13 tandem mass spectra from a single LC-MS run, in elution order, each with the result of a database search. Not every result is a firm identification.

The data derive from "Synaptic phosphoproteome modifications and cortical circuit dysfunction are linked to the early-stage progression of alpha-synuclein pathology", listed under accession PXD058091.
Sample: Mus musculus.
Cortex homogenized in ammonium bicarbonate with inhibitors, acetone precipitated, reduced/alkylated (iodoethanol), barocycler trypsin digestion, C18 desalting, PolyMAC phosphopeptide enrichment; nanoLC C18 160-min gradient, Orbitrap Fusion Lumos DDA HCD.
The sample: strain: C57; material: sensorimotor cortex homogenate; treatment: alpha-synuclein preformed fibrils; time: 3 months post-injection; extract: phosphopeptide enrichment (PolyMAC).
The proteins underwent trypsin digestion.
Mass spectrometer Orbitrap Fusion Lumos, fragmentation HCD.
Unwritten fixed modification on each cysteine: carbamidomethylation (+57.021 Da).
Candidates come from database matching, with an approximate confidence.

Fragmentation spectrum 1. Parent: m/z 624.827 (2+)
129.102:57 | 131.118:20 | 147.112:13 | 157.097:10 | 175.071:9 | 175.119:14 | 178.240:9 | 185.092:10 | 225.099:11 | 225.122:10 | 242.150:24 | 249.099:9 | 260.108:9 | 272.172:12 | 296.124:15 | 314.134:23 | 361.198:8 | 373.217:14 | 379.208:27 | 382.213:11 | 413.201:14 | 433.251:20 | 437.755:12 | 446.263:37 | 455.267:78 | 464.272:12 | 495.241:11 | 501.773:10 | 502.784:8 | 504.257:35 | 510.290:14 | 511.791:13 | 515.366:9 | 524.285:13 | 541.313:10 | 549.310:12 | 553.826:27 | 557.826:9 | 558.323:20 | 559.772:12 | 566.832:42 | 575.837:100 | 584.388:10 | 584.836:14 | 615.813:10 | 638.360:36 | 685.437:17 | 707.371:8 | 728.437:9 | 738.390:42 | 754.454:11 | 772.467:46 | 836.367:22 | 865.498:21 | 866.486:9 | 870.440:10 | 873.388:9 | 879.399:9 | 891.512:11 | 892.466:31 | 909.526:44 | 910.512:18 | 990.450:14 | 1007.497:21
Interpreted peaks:
y1-H2O+ 129.10
y1+ 147.11
b2-NH3+ 225.12
b2+ 242.15
b3-H2O+ 361.20
b3+ 379.21
y8-H3PO4++ 455.27
b9-H3PO4++ 502.78
y8++ 504.26
y4+ 515.37
y9-NH3++ 559.77
parent-H3PO4++ 575.84
y5-H3PO4+ 584.39
y6-H3PO4+ 685.44
y7-H3PO4+ 772.47
y7+ 870.44
y8-H3PO4+ 909.53
y8+ 1007.50
Match: LQHSTS(+79.97)VLRK
P(correct): 85%
Could also be: LQHST(+79.97)SVLRK (10%)
The site of the modification is ambiguous.

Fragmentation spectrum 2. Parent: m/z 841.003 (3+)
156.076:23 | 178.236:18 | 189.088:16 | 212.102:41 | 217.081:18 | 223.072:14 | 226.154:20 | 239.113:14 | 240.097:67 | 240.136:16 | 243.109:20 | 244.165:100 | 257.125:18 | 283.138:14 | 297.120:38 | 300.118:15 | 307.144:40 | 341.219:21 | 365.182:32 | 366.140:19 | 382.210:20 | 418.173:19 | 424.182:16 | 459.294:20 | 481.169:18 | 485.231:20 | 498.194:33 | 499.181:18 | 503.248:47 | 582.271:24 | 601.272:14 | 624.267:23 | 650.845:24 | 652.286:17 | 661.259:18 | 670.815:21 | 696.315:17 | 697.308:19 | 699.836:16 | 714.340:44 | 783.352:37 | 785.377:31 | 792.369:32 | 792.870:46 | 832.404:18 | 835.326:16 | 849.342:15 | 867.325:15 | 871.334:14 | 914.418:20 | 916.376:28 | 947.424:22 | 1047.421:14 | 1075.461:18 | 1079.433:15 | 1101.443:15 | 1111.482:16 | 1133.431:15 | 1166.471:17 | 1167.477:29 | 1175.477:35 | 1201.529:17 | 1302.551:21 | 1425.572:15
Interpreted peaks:
y2-H2O+ 226.15
b2-H2O+ 239.11
b2-NH3+ 240.10
y2+ 244.17
b2+ 257.13
b3-NH3+ 297.12
y4-NH3+ 481.17
y4+ 498.19
b5-NH3+ 499.18
b6-H2O+ 661.26
parent-NH3+++ 835.33
b8-H2O+ 849.34
y15++ 871.33
y8+ 916.38
b19-NH3++ 1047.42
y9+ 1079.43
b11-H2O+ 1166.47
Match: QQGSDYTSTSEEEYGSHHSS(+79.97)PK
P(correct): 60%
Could also be: QQGSDYTSTSEEEYGS(+79.97)HHSSPK (15%); QQGSDYTSTSEEEYGSHHS(+79.97)SPK (10%); QQGSDYTSTSEEEY(+79.97)GSHHSSPK (5%)
The site of the modification is ambiguous.

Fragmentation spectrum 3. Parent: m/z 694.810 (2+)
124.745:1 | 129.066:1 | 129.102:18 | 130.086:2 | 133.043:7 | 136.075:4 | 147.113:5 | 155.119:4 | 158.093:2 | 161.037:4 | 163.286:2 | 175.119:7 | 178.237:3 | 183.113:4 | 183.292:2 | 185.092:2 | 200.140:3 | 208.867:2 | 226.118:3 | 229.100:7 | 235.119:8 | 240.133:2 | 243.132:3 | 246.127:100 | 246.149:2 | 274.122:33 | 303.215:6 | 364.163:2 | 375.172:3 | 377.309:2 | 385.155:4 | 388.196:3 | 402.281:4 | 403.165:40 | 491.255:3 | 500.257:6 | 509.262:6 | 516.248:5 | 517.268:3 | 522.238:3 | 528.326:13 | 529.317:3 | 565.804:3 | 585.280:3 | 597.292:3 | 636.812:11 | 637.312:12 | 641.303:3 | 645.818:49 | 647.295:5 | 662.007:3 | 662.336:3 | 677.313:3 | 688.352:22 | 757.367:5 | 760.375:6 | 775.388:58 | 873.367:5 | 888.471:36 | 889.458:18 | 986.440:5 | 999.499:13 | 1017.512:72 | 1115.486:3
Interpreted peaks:
y1-H2O+ 129.10
y1-NH3+ 130.09
a1+ 133.04
y1+ 147.11
internal IE 243.13
a2+ 246.13
b2+ 274.12
y2+ 303.22
a3+ 375.17
b3-H2O+ 385.16
y7-H3PO4++ 388.20
y3+ 402.28
b3+ 403.17
y9-H3PO4++ 509.26
b4+ 516.25
y5-H3PO4+ 528.33
y10-H3PO4++ 565.80
parent-H3PO4++ 645.82
y6-H3PO4+ 688.35
y7-H3PO4+ 775.39
y7+ 873.37
y8-H3PO4+ 888.47
y8+ 986.44
y9-H3PO4+ 1017.51
y9+ 1115.49
Match: CIELSCGS(+79.97)VRK
P(correct): 98%

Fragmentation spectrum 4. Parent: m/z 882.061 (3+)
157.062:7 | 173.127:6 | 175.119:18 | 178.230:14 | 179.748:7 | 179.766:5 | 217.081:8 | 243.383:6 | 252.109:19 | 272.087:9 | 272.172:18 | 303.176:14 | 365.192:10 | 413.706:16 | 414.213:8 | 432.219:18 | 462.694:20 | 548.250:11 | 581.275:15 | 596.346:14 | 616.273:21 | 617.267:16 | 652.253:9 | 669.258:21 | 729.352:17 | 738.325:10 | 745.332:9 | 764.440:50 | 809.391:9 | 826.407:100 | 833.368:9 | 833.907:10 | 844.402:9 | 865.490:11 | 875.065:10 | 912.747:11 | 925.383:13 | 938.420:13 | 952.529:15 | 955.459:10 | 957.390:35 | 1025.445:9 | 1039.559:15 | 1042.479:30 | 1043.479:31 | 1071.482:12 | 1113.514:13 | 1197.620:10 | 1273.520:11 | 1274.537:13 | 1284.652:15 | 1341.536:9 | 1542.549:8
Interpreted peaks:
y1+ 175.12
b2+ 252.11
y2+ 272.17
y5+ 596.35
b6+ 669.26
y7+ 764.44
y8+ 865.49
y9+ 952.53
y10+ 1039.56
y20-H2O++ 1043.48
y12+ 1197.62
y13+ 1284.65
Match: NHDSSQPTT(+79.97)PSQSSASSTPAPNLPR
P(correct): 60%
Could also be: NHDSSQPTTPS(+79.97)QSSASSTPAPNLPR (15%); NHDSSQPT(+79.97)TPSQSSASSTPAPNLPR (15%)
The site of the modification is ambiguous.

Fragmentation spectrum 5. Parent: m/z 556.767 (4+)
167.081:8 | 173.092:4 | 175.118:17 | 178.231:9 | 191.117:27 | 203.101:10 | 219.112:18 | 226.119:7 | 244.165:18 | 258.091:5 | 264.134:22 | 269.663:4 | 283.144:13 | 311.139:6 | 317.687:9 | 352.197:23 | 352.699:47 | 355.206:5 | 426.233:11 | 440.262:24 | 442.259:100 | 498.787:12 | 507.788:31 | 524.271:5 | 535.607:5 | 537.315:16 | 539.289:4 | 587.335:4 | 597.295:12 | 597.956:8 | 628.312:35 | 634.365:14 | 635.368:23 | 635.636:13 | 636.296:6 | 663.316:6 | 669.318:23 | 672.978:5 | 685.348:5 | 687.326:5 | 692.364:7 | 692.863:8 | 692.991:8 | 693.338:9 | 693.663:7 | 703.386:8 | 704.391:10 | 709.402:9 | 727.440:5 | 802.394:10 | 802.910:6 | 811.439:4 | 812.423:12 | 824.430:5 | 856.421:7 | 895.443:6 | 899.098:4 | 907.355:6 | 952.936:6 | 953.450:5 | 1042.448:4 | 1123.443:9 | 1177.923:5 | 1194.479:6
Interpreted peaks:
y1+ 175.12
a2+ 191.12
b2+ 219.11
y7++ 442.26
y15+++ 597.30
y10++ 628.31
y16+++ 635.64
y17+++ 669.32
y11++ 692.36
y11++ isotope 692.86
y18+++ 692.99
internal PQVIRD 709.40
y13++ 802.39
y15++ 895.44
y16++ 952.94
Match: FATDGEGYKPCDPQVIRDR
P(correct): 99%

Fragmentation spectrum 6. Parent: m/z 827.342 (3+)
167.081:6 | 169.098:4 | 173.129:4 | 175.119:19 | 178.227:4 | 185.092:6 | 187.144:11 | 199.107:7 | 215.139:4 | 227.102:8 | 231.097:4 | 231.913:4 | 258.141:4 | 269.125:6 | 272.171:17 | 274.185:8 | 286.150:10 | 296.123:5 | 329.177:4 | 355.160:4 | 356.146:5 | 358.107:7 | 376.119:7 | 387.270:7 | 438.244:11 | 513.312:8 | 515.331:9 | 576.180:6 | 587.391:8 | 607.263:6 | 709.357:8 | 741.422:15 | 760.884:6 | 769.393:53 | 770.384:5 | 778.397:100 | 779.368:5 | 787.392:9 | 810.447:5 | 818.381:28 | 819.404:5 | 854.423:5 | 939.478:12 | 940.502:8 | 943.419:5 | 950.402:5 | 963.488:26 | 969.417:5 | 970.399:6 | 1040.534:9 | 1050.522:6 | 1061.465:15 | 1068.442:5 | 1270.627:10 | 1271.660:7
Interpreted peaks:
y1+ 175.12
a2+ 187.14
b2+ 215.14
y2+ 274.19
y3+ 387.27
y4+ 515.33
y6+ 741.42
y7-H3PO4+ 810.45
y8-H3PO4+ 939.48
y9-H3PO4+ 1040.53
Match: TLKES(+79.97)DSAEGDETES(+79.97)PEQLVR
P(correct): 55%
Could also be: TLKESDS(+79.97)AEGDETES(+79.97)PEQLVR (40%)
The site of the modification is ambiguous.

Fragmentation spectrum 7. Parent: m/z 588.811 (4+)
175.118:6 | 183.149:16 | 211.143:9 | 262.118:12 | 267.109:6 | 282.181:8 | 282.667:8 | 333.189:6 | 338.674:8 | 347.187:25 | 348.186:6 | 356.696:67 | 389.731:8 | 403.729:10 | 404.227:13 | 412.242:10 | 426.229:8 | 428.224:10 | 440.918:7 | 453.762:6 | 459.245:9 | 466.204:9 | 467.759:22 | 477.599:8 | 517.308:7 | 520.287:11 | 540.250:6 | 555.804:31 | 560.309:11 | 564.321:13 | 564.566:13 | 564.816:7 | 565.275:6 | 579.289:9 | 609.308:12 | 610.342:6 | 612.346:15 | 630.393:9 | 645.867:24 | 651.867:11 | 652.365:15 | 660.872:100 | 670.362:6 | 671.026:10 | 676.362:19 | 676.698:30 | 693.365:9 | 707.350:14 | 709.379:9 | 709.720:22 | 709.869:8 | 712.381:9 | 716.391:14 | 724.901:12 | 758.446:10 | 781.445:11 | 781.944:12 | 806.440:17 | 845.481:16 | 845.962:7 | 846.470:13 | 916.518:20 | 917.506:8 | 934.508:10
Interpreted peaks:
y1+ 175.12
b2-NH3+ 211.14
internal HE 267.11
b3-NH3+ 282.18
b6++ 282.67
b7-NH3++ 338.67
b7++ 347.19
y6-H3PO4++ 356.70
b8++ 403.73
y4-H3PO4+ 428.22
b9-NH3++ 459.25
b9++ 467.76
y9-H3PO4++ 520.29
y10-H3PO4++ 555.80
b6+ 564.32
y11-H3PO4++ 612.35
y12-H3PO4++ 660.87
b7+ 693.37
y12++ 709.87
y6-H3PO4+ 712.38
y13-H3PO4++ 724.90
y14-H3PO4++ 781.45
y14-H3PO4++ isotope 781.94
b8+ 806.44
y15-H3PO4++ 845.96
y15-H3PO4++ isotope 846.47
b9+ 934.51
Match: KVAAGHELQPLAIVDQRPSS(+79.97)R
P(correct): 60%
Could also be: KVAAGHELQPLAIVDQRPS(+79.97)SR (40%)
The site of the modification is ambiguous.

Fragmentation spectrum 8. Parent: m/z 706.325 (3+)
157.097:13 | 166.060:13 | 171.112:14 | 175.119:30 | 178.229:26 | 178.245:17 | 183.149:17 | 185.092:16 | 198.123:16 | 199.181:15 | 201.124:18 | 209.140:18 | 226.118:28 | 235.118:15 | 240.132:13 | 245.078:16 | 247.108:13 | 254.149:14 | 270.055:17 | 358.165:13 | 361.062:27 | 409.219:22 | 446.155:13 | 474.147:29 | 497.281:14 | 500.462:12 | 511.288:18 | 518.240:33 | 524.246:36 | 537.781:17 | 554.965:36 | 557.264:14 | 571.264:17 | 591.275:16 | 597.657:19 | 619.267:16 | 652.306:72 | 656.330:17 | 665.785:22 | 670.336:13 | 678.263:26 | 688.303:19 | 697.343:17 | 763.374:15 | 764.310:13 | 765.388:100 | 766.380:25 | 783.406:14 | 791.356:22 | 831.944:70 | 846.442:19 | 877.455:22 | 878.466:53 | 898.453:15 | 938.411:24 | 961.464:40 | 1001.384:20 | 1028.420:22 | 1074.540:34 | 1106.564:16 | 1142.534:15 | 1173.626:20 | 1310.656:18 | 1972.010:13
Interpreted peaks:
y1+ 175.12
y3+ 409.22
y4+ 524.25
b11-H3PO4++ 571.26
y5+ 652.31
y6+ 765.39
y7+ 878.47
b10-H3PO4+ 1028.42
Match: GGSKQQS(+79.97)EEDLLLQDFSR
P(correct): 60%
Could also be: GGS(+79.97)KQQSEEDLLLQDFSR (25%)
The site of the modification is ambiguous.

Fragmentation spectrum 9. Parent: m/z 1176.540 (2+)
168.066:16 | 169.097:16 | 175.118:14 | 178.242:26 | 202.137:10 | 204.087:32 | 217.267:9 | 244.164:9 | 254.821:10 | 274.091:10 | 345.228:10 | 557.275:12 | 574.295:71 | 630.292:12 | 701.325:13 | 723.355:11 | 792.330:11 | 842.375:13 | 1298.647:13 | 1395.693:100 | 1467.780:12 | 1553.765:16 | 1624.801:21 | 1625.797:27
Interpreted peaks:
internal AP 169.10
y1+ 175.12
y5+ 574.30
b6-H3PO4+ 630.29
b7-H3PO4+ 701.33
y12+ 1298.65
y13+ 1395.69
y15+ 1553.77
y16+ 1624.80
y16+ isotope 1625.80
Match: AQS(+79.97)FDVASAPPAAEWAVPQSSR
P(correct): 90%

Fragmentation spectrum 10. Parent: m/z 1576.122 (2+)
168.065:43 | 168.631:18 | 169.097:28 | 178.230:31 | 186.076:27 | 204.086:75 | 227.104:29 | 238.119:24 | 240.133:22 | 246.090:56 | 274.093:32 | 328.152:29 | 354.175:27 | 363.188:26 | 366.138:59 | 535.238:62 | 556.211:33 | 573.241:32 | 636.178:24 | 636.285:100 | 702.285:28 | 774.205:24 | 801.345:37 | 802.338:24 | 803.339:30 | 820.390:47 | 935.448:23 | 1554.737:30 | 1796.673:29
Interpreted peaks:
b2+ 246.09
internal PET 328.15
y3+ 363.19
y5+ 535.24
y6+ 636.29
b7+ 803.34
y8+ 820.39
y9+ 935.45
Match: MNVPETMNEVLDMS(+79.97)DDEGEDAITGDTDK
P(correct): 80%
Could also be: MNVPET(+79.97)MNEVLDMSDDEGEDAITGDTDK (5%)
The site of the modification is ambiguous.

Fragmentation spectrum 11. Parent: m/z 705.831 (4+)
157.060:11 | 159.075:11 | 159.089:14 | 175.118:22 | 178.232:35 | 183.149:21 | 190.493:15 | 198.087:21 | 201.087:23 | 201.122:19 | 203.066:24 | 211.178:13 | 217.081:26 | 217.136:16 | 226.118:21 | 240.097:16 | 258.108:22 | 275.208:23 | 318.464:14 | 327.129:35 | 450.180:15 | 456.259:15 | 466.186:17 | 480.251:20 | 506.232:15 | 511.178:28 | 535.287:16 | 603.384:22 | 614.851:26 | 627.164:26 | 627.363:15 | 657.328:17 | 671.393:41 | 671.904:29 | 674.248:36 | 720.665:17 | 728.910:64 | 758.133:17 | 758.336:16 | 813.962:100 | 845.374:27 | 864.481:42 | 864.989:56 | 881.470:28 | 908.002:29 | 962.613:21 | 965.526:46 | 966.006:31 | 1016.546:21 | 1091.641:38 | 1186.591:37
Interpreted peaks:
b2+ 203.07
y2+ 275.21
y5+ 603.38
y10++ 614.85
b5+ 627.16
y11++ 671.39
y12++ 728.91
y14++ 813.96
y15++ 864.48
y15++ isotope 864.99
y16++ 908.00
y8+ 962.61
y17++ 965.53
y9+ 1091.64
Match: DSS(+79.97)QEYTDSTGIDLHEFLVNTLKK
P(correct): 80%
Could also be: DS(+79.97)SQEYTDSTGIDLHEFLVNTLKK (5%); DSSQEY(+79.97)TDSTGIDLHEFLVNTLKK (5%)
The site of the modification is ambiguous.

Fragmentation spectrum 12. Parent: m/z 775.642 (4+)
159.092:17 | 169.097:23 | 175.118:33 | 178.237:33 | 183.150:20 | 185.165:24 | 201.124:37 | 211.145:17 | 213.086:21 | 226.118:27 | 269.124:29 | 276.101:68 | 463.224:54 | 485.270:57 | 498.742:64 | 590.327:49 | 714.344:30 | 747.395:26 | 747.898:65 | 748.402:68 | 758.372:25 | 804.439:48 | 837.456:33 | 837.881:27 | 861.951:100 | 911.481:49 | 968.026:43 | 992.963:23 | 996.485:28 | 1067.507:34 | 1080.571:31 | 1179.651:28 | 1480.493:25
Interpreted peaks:
internal SL 201.12
internal GPN 269.12
y5+ 485.27
y12++ 590.33
b7-H3PO4+ 714.34
y15++ 747.90
y15++ isotope 748.40
y16++ 804.44
y17++ 861.95
y18++ 911.48
y19++ 968.03
b10-H3PO4+ 996.49
b11-H3PO4+ 1067.51
y11+ 1080.57
y12+ 1179.65
Match: T(+79.97)PESFLGPNAALVDLDSLVSRPGPTPPGSK
P(correct): 70%
Could also be: TPES(+79.97)FLGPNAALVDLDSLVSRPGPTPPGSK (15%)
The site of the modification is ambiguous.

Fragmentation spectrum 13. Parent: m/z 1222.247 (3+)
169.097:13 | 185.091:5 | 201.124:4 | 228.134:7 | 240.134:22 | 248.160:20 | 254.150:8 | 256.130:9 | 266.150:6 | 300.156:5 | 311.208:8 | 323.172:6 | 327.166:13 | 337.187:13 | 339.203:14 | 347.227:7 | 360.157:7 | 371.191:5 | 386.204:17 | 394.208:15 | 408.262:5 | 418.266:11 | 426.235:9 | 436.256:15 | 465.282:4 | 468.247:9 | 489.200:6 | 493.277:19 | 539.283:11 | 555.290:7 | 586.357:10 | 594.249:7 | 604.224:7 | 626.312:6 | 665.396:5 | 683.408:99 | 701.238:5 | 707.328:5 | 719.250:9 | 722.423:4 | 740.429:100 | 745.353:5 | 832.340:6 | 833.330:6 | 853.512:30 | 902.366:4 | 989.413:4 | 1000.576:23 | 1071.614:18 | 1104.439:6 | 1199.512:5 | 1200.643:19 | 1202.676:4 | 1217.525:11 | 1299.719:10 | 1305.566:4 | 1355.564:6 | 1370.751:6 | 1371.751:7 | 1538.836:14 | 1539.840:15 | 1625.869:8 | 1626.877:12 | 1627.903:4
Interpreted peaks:
internal PA 169.10
internal SP 185.09
y4-NH3++ 201.12
internal LN 228.13
internal PAA 240.13
y2+ 248.16
b3-H2O+ 254.15
internal SPA 256.13
internal PPA 266.15
internal AVE 300.16
internal GPPA 323.17
internal SPAA 327.17
internal PPAA 337.19
internal PAAV 339.20
y3+ 347.23
internal EGAI 371.19
b4+ 386.20
y4+ 418.27
internal PPAAV 436.26
internal PAAVEA 539.28
y6+ 586.36
internal PFDED 604.22
y7-H2O+ 665.40
y7+ 683.41
internal PFDEDD 719.25
y8-H2O+ 722.42
y8+ 740.43
b7+ 745.35
y9+ 853.51
b9+ 989.41
y10+ 1000.58
y11+ 1071.61
b10+ 1104.44
b11-H2O+ 1199.51
y12+ 1200.64
b11+ 1217.53
y13+ 1299.72
y14+ 1370.75
y14+ isotope 1371.75
y16+ 1538.84
y16+ isotope 1539.84
y17+ 1625.87
y17+ isotope 1626.88
Match: ASLNPFDEDDLSS(+79.97)PTEGAISPAAVEAFLGPPAAVTK
P(correct): 60%
Could also be: ASLNPFDEDDLSSPTEGAIS(+79.97)PAAVEAFLGPPAAVTK (15%); ASLNPFDEDDLSSPT(+79.97)EGAISPAAVEAFLGPPAAVTK (10%); ASLNPFDEDDLS(+79.97)SPTEGAISPAAVEAFLGPPAAVTK (10%)
The site of the modification is ambiguous.